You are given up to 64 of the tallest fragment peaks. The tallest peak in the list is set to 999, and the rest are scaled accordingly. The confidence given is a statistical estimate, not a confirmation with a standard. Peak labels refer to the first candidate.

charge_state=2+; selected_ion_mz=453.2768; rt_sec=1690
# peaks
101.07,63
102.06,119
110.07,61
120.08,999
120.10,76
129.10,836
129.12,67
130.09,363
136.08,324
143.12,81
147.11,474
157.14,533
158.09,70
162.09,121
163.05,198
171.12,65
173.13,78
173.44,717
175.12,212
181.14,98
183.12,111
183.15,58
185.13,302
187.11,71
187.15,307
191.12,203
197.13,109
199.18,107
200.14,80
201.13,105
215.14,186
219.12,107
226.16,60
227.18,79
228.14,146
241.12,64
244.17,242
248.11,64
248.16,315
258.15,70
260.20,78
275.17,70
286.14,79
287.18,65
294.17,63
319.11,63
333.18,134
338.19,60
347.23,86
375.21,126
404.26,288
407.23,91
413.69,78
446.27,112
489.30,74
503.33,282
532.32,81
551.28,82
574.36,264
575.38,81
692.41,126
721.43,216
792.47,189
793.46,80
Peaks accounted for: imm F (120.08) | y(1)-H2O (129.10) | a(2) (157.14) | y(1) (147.11) | y(1)-NH3 (130.09) | y(2) (248.16) | b(2) (185.13) | y(4) (404.26) | y(5) (503.33) | y(6) (574.36) | y(7) (721.43) | y(8) (792.47) | internal-AVG (228.14) | internal-FAVG (375.21)
Interpretation: LAFAVGVTK (prob. 99%)
Monoisotopic mass: 904.5382 Da
Precursor error: +0.9 ppm
Explained intensity: 48%
Protein: Alanine--tRNA ligase (alaS, Q8RFJ8)
Protein positions: 803-811
Organism: Fusobacterium nucleatum
Order taken from the database: G6-V7

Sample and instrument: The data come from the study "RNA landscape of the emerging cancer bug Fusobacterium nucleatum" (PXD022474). The sample was obtained from Fusobacterium nucleatum subsp. nucleatum ATCC 23726. The sample: strain: ATCC 23726. The proteins underwent trypsin digestion. Mass spectrometer Orbitrap Fusion, fragmentation HCD.